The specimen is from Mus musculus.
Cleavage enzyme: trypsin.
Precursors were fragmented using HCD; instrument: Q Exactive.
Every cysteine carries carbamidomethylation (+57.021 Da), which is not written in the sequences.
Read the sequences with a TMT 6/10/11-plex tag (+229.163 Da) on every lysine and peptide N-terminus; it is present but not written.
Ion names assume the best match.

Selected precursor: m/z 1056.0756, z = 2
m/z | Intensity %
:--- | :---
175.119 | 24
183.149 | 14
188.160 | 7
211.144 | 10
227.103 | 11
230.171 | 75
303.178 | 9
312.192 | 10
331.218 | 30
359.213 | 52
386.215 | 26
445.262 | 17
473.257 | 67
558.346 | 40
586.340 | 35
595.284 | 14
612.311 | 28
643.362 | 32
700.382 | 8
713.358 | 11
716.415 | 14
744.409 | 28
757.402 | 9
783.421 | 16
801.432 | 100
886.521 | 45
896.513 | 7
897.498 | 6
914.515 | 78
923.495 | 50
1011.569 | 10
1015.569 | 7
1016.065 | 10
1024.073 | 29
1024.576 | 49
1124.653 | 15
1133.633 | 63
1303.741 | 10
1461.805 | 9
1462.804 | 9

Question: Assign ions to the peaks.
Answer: 175.119 (y1) | 303.178 (y2) | 359.213 (b1) | 473.257 (b2) | 586.340 (b3) | 643.362 (b4) | 744.409 (b5) | 801.432 (b6) | 914.515 (b7) | 1011.569 (b8) | 1124.653 (b9) | 386.215 (y3-CH4SO) | 612.311 (y5-CH4SO) | 713.358 (y6-CH4SO) | 923.495 (y8-CH4SO) | 1133.633 (y10-CH4SO) | 1303.741 (y12-CH4SO) | 1461.805 (y14-CH4SO) | 783.421 (b6-H2O) | 896.513 (b7-H2O) | 331.218 (a1) | 445.262 (a2) | 558.346 (a3) | 716.415 (a5) | 886.521 (a7) | 1024.073 (precursor-CH4SO^2) | 183.149 (int. IP-CO) | 211.144 (int. IP) | 227.103 (int. PE) | 312.192 (int. PIT) | 230.171 (intact tag) | 1024.576 (precursor-CH4SO^2 isotope) | 1462.804 (y14-CH4SO isotope)

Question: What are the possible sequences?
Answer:
  ENLGTGIPIPITPEM[Oxidation]QR, probability 0.99

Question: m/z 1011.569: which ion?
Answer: m/z 1011.569 is identified as b8, representing the first 8 residues (ENLGTGIP), charge 1+.

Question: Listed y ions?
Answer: y1 and y2.